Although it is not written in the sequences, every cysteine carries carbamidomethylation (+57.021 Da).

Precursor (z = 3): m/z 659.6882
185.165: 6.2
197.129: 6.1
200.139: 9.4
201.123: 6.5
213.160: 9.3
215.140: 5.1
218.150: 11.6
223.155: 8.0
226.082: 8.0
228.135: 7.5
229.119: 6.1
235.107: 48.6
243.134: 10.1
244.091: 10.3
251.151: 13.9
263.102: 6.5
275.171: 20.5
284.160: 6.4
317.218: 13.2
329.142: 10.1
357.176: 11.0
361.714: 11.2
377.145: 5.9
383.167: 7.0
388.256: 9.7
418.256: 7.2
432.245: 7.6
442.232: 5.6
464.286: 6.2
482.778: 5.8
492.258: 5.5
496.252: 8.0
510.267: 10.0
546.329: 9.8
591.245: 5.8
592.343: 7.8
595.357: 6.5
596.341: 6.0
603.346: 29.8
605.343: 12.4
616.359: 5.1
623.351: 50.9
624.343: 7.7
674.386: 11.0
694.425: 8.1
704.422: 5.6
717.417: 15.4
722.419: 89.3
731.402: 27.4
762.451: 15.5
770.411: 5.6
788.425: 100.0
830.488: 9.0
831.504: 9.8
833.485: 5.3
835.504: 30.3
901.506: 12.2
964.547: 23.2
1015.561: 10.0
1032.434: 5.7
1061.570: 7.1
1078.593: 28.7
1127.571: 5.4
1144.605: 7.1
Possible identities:
* DFGGVDILVNNAGIQFVAK (confident)
PTMs: none; Monoisotopic mass: 1976.0367 Da; Matched intensity: 17%; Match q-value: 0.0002
Matched peaks: 218.150: y_2, 317.218: y_3, 464.286: y_4, 592.343: y_5, 762.451: y_7, 833.485: y_8, 1061.570: y_10, 263.102: b_2, 377.145: b_4, 591.245: b_6, 200.139: y_2-H2O, 201.123: y_2-NH3, 235.107: a_2
Likely co-fragmented peptide: HLGTTIVIENLGGAGGTIGAK (3+), giving 251.151: b_2, 275.171: y_3, 388.256: y_4, 510.267: b_5, 603.346: y_7, 623.351: b_6, 674.386: y_8, 722.419: b_7, 731.402: y_9, 788.425: y_10, 835.504: b_8, 901.506: y_11, 964.547: b_9, 1078.593: b_10

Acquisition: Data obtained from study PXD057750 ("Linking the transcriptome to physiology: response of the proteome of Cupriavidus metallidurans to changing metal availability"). The sample comes from Cupriavidus metallidurans CH34. Sample conditions: medium: Tris-buffered mineral salt medium with sodium gluconate. Peptides were produced with trypsin as the protease. Recorded with HCD fragmentation (instrument: Orbitrap Exploris 480).